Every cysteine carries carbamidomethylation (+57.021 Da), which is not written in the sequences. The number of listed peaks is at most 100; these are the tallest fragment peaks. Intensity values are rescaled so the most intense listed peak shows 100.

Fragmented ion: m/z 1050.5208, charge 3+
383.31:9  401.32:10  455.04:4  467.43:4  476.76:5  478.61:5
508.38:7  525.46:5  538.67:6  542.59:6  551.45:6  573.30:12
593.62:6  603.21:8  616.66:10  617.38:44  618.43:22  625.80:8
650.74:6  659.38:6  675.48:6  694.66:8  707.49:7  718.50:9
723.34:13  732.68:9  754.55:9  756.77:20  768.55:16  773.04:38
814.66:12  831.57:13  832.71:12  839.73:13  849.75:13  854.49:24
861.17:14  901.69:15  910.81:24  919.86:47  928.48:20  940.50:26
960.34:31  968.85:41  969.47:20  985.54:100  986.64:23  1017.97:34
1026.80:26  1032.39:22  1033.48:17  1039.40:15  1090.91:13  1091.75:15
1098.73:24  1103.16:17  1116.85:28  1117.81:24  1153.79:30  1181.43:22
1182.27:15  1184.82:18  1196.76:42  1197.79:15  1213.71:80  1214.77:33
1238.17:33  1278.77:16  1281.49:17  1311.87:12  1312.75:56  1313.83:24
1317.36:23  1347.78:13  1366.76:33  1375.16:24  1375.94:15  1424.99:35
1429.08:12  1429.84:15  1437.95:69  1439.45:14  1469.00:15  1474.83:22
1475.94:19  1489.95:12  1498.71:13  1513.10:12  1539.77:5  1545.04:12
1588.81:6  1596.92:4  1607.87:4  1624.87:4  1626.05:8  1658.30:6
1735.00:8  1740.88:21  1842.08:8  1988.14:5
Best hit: QFPTSGDHVLMGPGEGAGVVDIGDNQAVVFK(+8)
Conf.: very strong
Modified residues: a heavy SILAC label on K31 | Molecular formula: C132[13C]6H213N35[15N]2O45S | Theoretical neutral mass: 3148.5379 Da | Precursor mass error: +0.8 ppm | Explained intensity: 41% | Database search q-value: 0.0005 | Taxon: Staphylococcus aureus | Observed mass: 3148.541 Da | Order not fixed by the main ion series: Q1-F2, P3-G12, P13-E15, G18-V19, D24-V28
Fragment matches: y3-H2O at 383.31; y3 at 401.32; b15-H2O(2+) at 768.55; y17-H2O(2+) at 854.49; b18-H2O(2+) at 861.17; b19(2+) at 919.86; y8 at 928.48; y19(2+) at 940.50; b20-H2O(2+) or y20-H2O(2+) at 960.34; y20(2+) or b20(2+) at 968.85; y9 at 985.54; y9 isotope at 986.64; b21(2+) at 1026.80; y10 at 1098.73; y11 at 1213.71; y11 isotope at 1214.77; y12 at 1312.75; y12 isotope at 1313.83; b28(2+) at 1375.16; b29(2+) at 1424.99; y29(2+) at 1437.95; y14 at 1469.00; b30(2+) at 1498.71; y15 at 1539.77; y16 at 1596.92

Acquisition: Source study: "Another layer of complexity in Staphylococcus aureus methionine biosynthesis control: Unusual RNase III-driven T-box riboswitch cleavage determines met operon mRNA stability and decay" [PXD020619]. Biological source: Staphylococcus aureus subsp. aureus str. Newman. Recorded for this sample: strain: Newman; material: cells; medium: chemically defined medium without methionine; treatment: methionine addition after methionine deprivation; dose: 10 mM methionine. The protease here was trypsin. MS2 resolution: low (0.5 m/z tolerance).